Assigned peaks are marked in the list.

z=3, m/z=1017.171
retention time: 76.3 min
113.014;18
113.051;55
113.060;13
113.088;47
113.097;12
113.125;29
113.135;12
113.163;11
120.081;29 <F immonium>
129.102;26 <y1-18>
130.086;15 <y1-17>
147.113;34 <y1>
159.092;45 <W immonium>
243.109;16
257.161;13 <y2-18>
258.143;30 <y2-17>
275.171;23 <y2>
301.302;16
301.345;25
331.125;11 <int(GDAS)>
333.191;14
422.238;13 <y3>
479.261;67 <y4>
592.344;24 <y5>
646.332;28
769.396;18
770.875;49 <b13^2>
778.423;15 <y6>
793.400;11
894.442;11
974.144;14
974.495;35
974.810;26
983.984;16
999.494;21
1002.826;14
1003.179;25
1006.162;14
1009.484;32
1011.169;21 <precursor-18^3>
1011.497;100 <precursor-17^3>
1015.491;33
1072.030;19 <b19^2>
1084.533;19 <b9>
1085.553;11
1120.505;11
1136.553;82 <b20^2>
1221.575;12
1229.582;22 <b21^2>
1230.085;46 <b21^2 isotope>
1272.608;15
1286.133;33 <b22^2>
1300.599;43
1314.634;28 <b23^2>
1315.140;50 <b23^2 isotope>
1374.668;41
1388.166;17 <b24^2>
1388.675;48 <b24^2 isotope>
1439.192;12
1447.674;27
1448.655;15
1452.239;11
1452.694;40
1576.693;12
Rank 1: ERTAQQQLEQRGDASTTEIEWLGFQK, probability 90%
Molecular formula: C130H205N39O46; Calculated monoisotopic mass: 3048.4901 Da; Explained intensity: 52%; From protein: Ermin (Ermn, Q5EBJ4); Species: Mus musculus; Order not fixed by the main ion series: E1-E9, Q10-D13, A14-I19

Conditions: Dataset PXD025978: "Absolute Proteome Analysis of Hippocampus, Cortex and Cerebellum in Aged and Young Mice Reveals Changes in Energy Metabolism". Biological source: Mus musculus. Proteolytic enzyme: trypsin. The measurements used Q Exactive HF as the mass spectrometer and HCD for fragmentation.